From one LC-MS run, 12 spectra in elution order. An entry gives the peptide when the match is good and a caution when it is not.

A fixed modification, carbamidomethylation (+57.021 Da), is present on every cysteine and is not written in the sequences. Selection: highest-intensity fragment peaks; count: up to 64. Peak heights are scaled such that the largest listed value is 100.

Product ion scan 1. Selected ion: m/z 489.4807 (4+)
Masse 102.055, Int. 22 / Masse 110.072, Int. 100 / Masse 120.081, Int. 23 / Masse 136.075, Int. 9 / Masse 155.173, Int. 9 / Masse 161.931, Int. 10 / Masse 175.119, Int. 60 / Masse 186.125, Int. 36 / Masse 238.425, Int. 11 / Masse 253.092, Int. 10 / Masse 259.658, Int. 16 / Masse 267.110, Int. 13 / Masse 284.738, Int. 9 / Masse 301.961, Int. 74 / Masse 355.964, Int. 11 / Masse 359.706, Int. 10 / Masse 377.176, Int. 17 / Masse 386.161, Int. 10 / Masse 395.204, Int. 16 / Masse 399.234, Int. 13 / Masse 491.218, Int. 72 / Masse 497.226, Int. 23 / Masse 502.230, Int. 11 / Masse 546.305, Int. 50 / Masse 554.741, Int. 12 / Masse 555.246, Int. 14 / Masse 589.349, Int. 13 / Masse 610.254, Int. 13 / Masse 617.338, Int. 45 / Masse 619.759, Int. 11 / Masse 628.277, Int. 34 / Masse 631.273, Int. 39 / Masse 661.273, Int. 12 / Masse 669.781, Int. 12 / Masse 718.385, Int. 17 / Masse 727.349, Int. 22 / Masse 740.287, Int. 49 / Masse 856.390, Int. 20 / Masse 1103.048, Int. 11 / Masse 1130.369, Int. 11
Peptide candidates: {"LREFATEDHEVHNSDR": 0.99}
Mass error: +0.4 ppm | Explained intensity: 61%
Assigned peaks: 175.119 y1; 377.176 y3; 491.218 y4; 628.277 y5; 727.349 y6; 856.390 y7; 497.226 y8^2; 554.741 y9^2; 669.781 y11^2; 399.234 b3; 546.305 b4; 617.338 b5; 718.385 b6; 610.254 y10-H2O^2; 661.273 y11-NH3^2; 253.092 int(DH); 102.055 Imm-E; 110.072 Imm-H; 120.081 Imm-F; 555.246 y9^2+i

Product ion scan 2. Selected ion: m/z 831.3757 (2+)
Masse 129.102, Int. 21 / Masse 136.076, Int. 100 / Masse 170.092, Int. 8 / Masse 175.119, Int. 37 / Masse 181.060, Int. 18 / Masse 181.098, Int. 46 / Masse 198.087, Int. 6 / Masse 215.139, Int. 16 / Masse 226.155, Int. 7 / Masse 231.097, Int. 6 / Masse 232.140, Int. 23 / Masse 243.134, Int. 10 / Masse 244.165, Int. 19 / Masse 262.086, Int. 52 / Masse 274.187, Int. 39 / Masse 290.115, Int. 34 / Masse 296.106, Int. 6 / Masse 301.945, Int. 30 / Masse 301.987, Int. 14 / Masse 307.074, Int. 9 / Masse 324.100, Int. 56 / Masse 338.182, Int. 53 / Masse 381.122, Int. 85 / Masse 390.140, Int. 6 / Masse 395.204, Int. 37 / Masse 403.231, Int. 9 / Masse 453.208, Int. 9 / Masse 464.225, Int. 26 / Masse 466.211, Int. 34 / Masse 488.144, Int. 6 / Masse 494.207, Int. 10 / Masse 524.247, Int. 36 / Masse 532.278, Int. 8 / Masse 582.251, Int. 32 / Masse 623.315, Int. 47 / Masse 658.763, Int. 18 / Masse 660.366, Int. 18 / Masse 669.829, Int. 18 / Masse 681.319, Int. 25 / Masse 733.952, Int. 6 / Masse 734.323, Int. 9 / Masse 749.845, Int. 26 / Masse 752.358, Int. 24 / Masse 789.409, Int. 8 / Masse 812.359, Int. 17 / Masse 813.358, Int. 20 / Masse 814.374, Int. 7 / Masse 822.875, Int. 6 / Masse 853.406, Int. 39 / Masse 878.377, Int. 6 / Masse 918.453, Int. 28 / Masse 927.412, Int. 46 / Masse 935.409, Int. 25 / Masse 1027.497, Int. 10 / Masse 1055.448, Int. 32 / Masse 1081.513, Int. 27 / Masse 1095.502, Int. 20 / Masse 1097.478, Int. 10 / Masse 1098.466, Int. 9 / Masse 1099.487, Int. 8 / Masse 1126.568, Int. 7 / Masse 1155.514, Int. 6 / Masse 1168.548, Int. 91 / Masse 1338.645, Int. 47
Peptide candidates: {"YCGISYEEKEEVR": 0.99}
Mass error: -2.1 ppm | Explained intensity: 43%
Assigned peaks: 175.119 y1; 274.187 y2; 403.231 y3; 660.366 y5; 789.409 y6; 395.204 y6^2; 918.453 y7; 1081.513 y8; 1168.548 y9; 1338.645 y11; 669.829 y11^2; 749.845 y12^2; 324.100 b2; 381.122 b3; 494.207 b4; 296.106 a2; 466.211 a4; 136.076 Imm-Y

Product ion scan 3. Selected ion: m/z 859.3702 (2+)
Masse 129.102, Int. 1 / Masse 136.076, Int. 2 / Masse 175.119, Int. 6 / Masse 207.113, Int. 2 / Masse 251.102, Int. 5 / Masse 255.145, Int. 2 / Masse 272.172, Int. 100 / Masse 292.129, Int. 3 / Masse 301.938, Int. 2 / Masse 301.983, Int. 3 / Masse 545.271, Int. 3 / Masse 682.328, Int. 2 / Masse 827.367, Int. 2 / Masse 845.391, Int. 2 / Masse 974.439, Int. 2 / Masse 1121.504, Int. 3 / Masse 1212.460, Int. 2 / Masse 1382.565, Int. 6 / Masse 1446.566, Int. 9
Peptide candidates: {"AYGM[Oxidation]SAFEYHGTDPR": 0.99}
Mass error: +3.3 ppm | Explained intensity: 92%
Assigned peaks: 175.119 y1; 272.172 y2; 545.271 y5; 682.328 y6; 845.391 y7; 974.439 y8; 1121.504 y9; 292.129 b3; 1446.566 b13; 255.145 y2-NH3; 1382.565 b13-CH4SO; 207.113 a2; 827.367 prec-CH4SO^2; 136.076 Imm-Y

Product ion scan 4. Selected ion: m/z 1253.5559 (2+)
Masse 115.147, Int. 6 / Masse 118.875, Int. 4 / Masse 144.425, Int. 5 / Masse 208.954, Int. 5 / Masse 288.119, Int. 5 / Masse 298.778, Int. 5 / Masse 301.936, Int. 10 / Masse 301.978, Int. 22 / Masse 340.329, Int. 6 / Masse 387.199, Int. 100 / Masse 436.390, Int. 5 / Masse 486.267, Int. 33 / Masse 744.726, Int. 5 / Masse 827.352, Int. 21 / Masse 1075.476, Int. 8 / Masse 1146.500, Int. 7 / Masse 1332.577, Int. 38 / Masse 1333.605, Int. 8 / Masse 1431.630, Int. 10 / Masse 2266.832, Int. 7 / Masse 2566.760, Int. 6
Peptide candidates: {"EQTGESNVTEVGEADNTCVVPDR": 0.60, "none of these": 0.40}
Assigned peaks: 387.199 y3; 486.267 y4; 1075.476 y9; 1146.500 y10; 1332.577 y12; 1431.630 b14; 827.352 b8-H2O; 288.119 int(TGE)

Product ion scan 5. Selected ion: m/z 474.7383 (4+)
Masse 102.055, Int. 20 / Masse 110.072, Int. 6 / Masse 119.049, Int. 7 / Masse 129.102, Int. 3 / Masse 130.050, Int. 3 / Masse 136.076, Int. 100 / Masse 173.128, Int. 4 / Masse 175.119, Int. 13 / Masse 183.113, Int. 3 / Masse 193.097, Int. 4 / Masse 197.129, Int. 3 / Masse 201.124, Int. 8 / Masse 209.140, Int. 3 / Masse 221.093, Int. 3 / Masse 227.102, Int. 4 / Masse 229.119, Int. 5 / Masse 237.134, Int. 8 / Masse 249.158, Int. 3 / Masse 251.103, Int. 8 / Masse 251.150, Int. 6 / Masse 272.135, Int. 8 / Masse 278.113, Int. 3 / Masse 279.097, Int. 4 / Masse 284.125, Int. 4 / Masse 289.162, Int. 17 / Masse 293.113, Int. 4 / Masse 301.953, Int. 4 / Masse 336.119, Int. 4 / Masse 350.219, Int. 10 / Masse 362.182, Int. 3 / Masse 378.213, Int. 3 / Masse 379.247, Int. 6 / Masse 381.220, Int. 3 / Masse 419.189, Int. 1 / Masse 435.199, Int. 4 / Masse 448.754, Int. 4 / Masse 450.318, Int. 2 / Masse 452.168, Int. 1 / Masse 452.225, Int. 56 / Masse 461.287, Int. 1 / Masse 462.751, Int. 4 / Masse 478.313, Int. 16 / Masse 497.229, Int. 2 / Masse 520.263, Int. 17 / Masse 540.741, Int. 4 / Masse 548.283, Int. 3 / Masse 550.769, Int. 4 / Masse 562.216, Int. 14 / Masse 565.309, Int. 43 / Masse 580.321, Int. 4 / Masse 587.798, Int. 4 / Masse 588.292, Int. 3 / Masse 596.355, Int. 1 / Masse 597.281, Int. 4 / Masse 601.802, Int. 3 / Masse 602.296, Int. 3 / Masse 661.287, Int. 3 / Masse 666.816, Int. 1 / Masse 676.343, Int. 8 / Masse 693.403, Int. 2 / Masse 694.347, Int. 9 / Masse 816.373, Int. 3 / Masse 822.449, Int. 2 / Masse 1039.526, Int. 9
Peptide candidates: {"KIHVPEGYDYELYNR": 0.99}
Mass error: +1.4 ppm | Explained intensity: 83%
Assigned peaks: 175.119 y1; 289.162 y2; 452.225 y3; 565.309 y4; 694.347 y5; 661.287 y10^2; 379.247 b3; 478.313 b4; 381.220 b7^2; 462.751 b8^2; 1039.526 b9; 520.263 b9^2; 601.802 b10^2; 272.135 y2-NH3; 435.199 y3-NH3; 548.283 y4-NH3; 676.343 y5-H2O; 461.287 b4-NH3; 450.318 a4; 193.097 int(GY-CO); 197.129 int(VP); 209.140 int(HV-CO); 221.093 int(GY); 227.102 int(PE); 237.134 int(HV); 251.103 int(YD-CO); 251.150 int(IH); 278.113 int(YN); 279.097 int(YD); 284.125 int(PEG); 293.113 int(YE); 336.119 int(GYD); 350.219 int(IHV); 562.216 int(PEGYD); 102.055 Imm-E; 110.072 Imm-H; 136.076 Imm-Y

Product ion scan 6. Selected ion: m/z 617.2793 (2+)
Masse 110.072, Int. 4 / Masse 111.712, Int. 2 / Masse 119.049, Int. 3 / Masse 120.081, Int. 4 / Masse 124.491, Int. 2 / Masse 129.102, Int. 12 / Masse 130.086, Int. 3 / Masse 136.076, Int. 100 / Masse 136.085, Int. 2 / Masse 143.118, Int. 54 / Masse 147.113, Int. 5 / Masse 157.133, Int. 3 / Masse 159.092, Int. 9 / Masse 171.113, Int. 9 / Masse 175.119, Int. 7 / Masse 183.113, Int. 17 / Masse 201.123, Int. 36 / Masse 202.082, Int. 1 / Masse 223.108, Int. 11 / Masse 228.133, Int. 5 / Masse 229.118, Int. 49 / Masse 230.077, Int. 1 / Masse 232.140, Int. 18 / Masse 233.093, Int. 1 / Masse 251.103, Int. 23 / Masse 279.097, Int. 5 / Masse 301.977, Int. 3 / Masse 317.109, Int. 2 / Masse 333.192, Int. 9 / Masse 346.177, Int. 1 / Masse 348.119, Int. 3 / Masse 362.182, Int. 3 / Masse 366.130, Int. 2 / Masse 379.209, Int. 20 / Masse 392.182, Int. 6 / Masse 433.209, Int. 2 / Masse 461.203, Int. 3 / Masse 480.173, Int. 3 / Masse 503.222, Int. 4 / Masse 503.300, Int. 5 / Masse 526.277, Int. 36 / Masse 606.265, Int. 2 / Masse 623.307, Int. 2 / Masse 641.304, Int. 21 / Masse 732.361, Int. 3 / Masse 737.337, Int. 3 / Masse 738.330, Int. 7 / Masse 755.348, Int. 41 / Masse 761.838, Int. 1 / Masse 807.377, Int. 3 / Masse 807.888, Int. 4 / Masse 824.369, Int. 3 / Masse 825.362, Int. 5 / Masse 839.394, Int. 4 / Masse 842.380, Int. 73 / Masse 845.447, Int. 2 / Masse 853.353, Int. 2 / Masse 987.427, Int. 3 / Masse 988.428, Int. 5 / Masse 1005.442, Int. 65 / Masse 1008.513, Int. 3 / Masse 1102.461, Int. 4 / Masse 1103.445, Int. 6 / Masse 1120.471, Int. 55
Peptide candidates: {"IDYSNDFFGR": 0.99}
Mass error: -1.7 ppm | Explained intensity: 76%
Assigned peaks: 175.119 y1; 232.140 y2; 379.209 y3; 526.277 y4; 641.304 y5; 755.348 y6; 842.380 y7; 1005.442 y8; 503.222 y8^2; 1120.471 y9; 229.118 b2; 392.182 b3; 362.182 y3-NH3; 737.337 y6-H2O; 824.369 y7-H2O; 987.427 y8-H2O; 1102.461 y9-H2O; 1103.445 y9-NH3; 461.203 b4-H2O; 201.123 a2; 202.082 int(SN); 223.108 int(YS-CO); 230.077 int(ND); 233.093 int(YS-H2O); 251.103 int(YS); 279.097 int(DY); 317.109 int(SND); 348.119 int(DYS-H2O); 366.130 int(DYS); 480.173 int(DYSN); 120.081 Imm-F; 136.076 Imm-Y
Probable co-eluting peptide: GIGVDNM[Oxidation]HYLNDGLWK (3+), giving 147.113 y1; 171.113 b2; 228.133 b3; 333.192 y2; 503.300 y4; 845.447 y7; 1008.513 y8

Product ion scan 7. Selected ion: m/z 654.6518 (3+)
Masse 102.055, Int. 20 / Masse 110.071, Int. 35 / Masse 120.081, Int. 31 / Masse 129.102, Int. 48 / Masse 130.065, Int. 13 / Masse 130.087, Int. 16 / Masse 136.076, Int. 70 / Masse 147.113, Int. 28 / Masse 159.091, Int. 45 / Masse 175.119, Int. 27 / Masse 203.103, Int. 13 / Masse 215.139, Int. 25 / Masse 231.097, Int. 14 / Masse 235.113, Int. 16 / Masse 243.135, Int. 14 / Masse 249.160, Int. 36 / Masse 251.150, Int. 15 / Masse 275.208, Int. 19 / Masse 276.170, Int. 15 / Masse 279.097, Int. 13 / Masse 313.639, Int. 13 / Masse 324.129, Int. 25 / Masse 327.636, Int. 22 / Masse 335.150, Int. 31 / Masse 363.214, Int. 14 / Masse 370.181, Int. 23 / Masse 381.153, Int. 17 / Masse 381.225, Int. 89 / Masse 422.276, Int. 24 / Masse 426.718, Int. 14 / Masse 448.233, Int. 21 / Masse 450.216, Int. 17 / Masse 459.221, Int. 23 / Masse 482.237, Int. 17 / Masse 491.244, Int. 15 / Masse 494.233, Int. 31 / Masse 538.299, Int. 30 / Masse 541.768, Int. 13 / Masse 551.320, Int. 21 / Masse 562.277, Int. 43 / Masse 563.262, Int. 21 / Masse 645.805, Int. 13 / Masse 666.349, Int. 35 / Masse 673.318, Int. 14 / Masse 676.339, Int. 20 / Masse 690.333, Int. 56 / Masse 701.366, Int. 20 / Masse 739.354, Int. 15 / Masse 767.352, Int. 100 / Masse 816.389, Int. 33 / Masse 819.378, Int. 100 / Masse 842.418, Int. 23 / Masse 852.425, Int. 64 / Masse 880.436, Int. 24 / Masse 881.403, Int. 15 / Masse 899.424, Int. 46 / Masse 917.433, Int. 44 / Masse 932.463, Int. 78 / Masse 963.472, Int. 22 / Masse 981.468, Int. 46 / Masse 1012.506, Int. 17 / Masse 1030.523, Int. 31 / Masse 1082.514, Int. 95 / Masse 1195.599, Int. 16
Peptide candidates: {"DAHGICILTEWDEFKK": 0.99}
Mass error: -0.9 ppm | Explained intensity: 47%
Assigned peaks: 147.113 y1; 275.208 y2; 422.276 y3; 551.320 y4; 666.349 y5; 852.425 y6; 426.718 y6^2; 1082.514 y8; 541.768 y8^2; 1195.599 y9; 324.129 b3; 381.153 b4; 494.233 b5; 327.636 b6^2; 767.352 b7; 880.436 b8; 491.244 b9^2; 129.102 y1-H2O; 130.087 y1-NH3; 963.472 b9-H2O; 482.237 b9-H2O^2; 899.424 b15-H2O^2; 739.354 a7; 203.103 int(TE-CO); 215.139 int(LT); 231.097 int(TE); 276.170 int(FK); 102.055 Imm-E; 110.071 Imm-H; 120.081 Imm-F; 159.091 Imm-W
Probable co-eluting peptide: HLSSLYDTLLEQNLCR (3+), giving 175.119 y1; 251.150 b2; 335.150 y2; 448.233 y3; 538.299 b5; 562.277 y4; 690.333 y5; 701.366 b6; 816.389 b7; 819.378 y6; 917.433 b8; 932.463 y7; 1030.523 b9

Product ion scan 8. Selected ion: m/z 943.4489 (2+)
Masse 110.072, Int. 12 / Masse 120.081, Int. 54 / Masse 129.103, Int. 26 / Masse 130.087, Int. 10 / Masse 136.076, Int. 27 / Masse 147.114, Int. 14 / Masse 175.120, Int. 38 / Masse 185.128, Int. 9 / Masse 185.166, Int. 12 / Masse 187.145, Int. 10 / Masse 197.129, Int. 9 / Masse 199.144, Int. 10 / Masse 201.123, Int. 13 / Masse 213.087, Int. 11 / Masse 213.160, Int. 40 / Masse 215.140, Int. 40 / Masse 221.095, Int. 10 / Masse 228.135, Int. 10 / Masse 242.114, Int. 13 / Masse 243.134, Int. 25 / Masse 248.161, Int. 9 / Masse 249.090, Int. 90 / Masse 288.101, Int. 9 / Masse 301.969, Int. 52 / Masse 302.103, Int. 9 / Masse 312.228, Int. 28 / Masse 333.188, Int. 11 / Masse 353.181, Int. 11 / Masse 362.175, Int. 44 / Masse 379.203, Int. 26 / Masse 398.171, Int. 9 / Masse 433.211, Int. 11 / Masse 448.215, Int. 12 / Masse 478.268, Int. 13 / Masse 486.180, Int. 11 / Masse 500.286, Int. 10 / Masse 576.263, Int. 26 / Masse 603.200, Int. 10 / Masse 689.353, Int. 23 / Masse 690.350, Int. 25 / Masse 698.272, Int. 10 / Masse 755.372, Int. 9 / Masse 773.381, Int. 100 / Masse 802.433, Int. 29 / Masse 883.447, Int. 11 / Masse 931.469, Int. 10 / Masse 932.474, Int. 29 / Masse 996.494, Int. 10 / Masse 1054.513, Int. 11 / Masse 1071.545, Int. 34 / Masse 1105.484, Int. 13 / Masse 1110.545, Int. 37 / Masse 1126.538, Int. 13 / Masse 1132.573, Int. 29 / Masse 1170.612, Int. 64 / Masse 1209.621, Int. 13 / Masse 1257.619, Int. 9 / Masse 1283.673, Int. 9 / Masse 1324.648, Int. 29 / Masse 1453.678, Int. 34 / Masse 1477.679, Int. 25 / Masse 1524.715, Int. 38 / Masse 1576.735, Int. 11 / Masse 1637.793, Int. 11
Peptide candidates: {"M[Oxidation]TLAEDVNLEEFVMTK": 0.99}
Mass error: -0.9 ppm | Explained intensity: 34%
Assigned peaks: 147.114 y1; 248.161 y2; 379.203 y3; 478.268 y4; 996.494 y8; 1110.545 y9; 1209.621 y10; 1324.648 y11; 1453.678 y12; 1524.715 y13; 1637.793 y14; 249.090 b2; 362.175 b3; 433.211 b4; 129.103 y1-H2O; 130.087 y1-NH3; 221.095 a2; 120.081 Imm-F

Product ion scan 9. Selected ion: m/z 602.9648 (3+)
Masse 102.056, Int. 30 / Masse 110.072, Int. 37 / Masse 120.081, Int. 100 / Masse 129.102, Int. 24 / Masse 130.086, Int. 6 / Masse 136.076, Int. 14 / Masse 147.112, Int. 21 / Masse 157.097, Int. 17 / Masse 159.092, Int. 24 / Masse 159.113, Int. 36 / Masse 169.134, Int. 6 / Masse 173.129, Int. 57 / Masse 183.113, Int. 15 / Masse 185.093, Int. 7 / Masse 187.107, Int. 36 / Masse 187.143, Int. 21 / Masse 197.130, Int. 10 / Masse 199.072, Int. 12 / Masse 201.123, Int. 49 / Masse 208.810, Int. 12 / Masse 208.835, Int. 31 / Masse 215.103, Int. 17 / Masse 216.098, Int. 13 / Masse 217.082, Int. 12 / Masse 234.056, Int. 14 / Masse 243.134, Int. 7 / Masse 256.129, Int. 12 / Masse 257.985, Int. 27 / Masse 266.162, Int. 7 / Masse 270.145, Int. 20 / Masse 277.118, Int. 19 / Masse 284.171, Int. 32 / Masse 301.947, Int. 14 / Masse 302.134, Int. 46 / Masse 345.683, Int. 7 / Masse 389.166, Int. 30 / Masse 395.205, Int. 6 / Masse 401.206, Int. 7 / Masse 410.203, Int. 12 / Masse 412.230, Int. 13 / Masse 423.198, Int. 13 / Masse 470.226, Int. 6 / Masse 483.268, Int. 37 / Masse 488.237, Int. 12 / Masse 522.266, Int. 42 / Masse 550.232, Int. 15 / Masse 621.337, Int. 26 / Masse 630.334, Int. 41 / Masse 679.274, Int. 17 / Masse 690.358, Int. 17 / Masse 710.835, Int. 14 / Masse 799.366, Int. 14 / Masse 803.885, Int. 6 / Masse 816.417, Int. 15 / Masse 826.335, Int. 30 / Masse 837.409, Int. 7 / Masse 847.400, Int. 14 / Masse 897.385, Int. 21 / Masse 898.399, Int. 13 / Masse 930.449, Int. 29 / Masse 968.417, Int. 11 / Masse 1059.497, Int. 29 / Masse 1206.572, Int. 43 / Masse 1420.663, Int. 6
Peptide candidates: {"ISSVDVFENWFAQHK": 0.99}
Mass error: -0.6 ppm | Explained intensity: 64%
Assigned peaks: 147.112 y1; 284.171 y2; 412.230 y3; 483.268 y4; 630.334 y5; 816.417 y6; 930.449 y7; 1059.497 y8; 1206.572 y9; 1420.663 y11; 710.835 y11^2; 803.885 y13^2; 847.400 y14^2; 201.123 b2; 129.102 y1-H2O; 130.086 y1-NH3; 266.162 y2-H2O; 395.205 y3-NH3; 183.113 b2-H2O; 270.145 b3-H2O; 173.129 a2; 159.113 int(SV-CO); 187.107 int(SV); 215.103 int(VD); 277.118 int(FE); 302.134 int(SVD); 389.166 int(SSVD); 401.206 int(SVDV); 102.056 Imm-E; 110.072 Imm-H; 120.081 Imm-F; 159.092 Imm-W

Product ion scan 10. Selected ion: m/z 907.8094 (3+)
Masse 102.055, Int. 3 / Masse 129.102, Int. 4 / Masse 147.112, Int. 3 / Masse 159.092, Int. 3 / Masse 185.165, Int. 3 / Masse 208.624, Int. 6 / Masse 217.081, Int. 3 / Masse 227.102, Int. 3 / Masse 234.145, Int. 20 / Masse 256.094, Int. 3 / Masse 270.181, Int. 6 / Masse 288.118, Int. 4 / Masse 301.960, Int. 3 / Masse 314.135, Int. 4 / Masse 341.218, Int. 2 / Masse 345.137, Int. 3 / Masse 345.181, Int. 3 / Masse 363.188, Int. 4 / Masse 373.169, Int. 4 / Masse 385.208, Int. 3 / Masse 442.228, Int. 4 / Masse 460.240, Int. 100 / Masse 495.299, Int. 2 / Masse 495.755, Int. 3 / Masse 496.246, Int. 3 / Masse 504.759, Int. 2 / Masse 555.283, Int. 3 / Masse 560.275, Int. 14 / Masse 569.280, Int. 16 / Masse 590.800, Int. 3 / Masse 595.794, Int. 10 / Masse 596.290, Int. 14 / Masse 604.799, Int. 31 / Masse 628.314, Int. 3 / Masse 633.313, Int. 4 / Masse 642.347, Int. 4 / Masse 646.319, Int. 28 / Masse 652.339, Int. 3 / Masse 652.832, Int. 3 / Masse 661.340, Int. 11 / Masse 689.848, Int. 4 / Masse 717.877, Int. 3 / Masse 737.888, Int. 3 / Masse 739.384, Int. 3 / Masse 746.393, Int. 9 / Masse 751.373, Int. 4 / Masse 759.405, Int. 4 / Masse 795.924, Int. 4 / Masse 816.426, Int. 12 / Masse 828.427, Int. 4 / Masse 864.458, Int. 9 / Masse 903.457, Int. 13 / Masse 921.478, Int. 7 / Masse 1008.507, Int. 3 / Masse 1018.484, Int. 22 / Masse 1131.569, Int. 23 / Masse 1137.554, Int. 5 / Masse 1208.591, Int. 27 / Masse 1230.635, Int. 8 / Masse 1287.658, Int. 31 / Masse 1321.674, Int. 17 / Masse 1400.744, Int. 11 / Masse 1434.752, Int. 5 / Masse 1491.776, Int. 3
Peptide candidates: {"GLLHDTNLGSEAIIGVIDSGIWPESK": 0.99}
Mass error: +1.6 ppm | Explained intensity: 91%
Assigned peaks: 147.112 y1; 234.145 y2; 363.188 y3; 460.240 y4; 646.319 y5; 759.405 y6; 816.426 y7; 903.457 y8; 1018.484 y9; 1131.569 y10; 1230.635 y11; 1287.658 y12; 1400.744 y13; 751.373 b7; 864.458 b8; 921.478 b9; 1008.507 b10; 504.759 b10^2; 1137.554 b11; 569.280 b11^2; 1208.591 b12; 604.799 b12^2; 1321.674 b13; 661.340 b13^2; 1434.752 b14; 717.877 b14^2; 1491.776 b15; 746.393 b15^2; 795.924 b16^2; 129.102 y1-H2O; 442.228 y4-H2O; 628.314 y5-H2O; 495.755 b10-H2O^2; 496.246 b10-NH3^2; 560.275 b11-H2O^2; 595.794 b12-H2O^2; 596.290 b12-NH3^2; 652.339 b13-H2O^2; 652.832 b13-NH3^2; 217.081 int(DT); 227.102 int(PE); 270.181 int(IGV); 288.118 int(SEA); 314.135 int(PES); 373.169 int(IDSG); 385.208 int(GVID); 102.055 Imm-E; 159.092 Imm-W

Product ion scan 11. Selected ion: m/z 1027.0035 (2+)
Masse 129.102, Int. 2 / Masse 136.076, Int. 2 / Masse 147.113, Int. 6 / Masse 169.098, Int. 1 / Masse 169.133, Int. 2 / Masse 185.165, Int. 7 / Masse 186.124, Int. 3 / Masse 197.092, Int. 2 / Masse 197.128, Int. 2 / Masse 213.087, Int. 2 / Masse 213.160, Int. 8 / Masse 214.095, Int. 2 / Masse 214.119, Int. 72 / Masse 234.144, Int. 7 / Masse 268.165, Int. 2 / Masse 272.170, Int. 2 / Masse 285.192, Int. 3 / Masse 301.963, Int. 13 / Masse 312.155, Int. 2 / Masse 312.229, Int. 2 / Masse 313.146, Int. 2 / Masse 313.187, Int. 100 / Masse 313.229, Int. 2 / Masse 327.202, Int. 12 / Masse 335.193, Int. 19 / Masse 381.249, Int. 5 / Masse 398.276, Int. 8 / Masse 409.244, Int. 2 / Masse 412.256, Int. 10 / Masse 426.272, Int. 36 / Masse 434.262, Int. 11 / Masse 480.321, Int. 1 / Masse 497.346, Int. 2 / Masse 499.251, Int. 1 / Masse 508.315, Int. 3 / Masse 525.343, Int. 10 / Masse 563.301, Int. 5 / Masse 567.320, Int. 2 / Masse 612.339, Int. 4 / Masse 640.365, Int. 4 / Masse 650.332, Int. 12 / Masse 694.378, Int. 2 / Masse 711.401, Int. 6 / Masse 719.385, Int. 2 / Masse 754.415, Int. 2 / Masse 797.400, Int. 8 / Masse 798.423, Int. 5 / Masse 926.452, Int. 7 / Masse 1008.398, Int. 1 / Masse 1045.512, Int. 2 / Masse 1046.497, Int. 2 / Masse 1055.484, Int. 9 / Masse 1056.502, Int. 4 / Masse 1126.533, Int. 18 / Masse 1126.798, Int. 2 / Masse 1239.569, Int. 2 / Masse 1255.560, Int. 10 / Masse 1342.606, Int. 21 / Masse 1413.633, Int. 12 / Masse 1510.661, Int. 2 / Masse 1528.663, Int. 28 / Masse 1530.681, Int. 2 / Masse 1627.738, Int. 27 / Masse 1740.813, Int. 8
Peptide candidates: {"VNVIVDASEAEEFSEVTSK": 0.99}
Mass error: +1.2 ppm | Explained intensity: 87%
Assigned peaks: 147.113 y1; 234.144 y2; 335.193 y3; 434.262 y4; 563.301 y5; 650.332 y6; 797.400 y7; 926.452 y8; 1055.484 y9; 1126.533 y10; 1255.560 y11; 1342.606 y12; 1413.633 y13; 1528.663 y14; 1627.738 y15; 1740.813 y16; 214.119 b2; 313.187 b3; 426.272 b4; 525.343 b5; 640.365 b6; 711.401 b7; 798.423 b8; 129.102 y1-H2O; 1510.661 y14-H2O; 197.092 b2-NH3; 409.244 b4-NH3; 508.315 b5-NH3; 694.378 b7-NH3; 1239.569 b12-NH3; 186.124 a2; 285.192 a3; 398.276 a4; 497.346 a5; 185.165 int(VI-CO); 213.160 int(VI); 312.229 int(VIV); 327.202 int(NVI)

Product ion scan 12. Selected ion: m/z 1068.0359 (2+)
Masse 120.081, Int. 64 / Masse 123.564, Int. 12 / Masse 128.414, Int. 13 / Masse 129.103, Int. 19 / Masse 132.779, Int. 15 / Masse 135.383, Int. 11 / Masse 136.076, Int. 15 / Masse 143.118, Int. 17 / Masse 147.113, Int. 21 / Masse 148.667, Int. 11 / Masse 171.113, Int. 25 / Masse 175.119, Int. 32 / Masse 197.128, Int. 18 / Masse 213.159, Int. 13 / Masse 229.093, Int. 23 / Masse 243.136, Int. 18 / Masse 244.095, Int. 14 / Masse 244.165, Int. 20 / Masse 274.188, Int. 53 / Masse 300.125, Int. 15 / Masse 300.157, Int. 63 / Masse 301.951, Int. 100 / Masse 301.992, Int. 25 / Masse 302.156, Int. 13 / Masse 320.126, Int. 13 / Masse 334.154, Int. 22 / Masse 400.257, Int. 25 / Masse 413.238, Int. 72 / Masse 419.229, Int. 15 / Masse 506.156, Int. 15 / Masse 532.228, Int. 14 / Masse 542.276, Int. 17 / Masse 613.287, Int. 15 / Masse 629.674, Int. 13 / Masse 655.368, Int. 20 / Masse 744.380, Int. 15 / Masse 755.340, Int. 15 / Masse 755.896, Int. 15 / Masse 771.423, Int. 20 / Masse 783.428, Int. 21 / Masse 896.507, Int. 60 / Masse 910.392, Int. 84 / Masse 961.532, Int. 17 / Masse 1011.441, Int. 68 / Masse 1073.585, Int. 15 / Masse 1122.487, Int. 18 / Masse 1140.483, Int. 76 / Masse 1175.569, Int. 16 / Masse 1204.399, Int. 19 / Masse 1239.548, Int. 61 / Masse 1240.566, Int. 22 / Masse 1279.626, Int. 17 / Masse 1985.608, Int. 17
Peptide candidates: {"AVEILEQLVETGSETM[Oxidation]DVR": 0.99}
Mass error: +5.1 ppm | Explained intensity: 49%
Assigned peaks: 175.119 y1; 274.188 y2; 910.392 y8; 1011.441 y9; 1140.483 y10; 1239.548 y11; 171.113 b2; 300.157 b3; 413.238 b4; 655.368 b6; 783.428 b7; 896.507 b8; 1122.487 y10-H2O; 143.118 a2; 213.159 int(LV); 243.136 int(EI)

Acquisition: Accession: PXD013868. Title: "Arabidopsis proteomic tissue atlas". Taxon: Arabidopsis thaliana. Sample conditions: strain: Columbia-0; genotype: wild type. Digestion of the proteins employed trypsin. For these measurements the instrument was Q Exactive HF and fragmentation was done by HCD.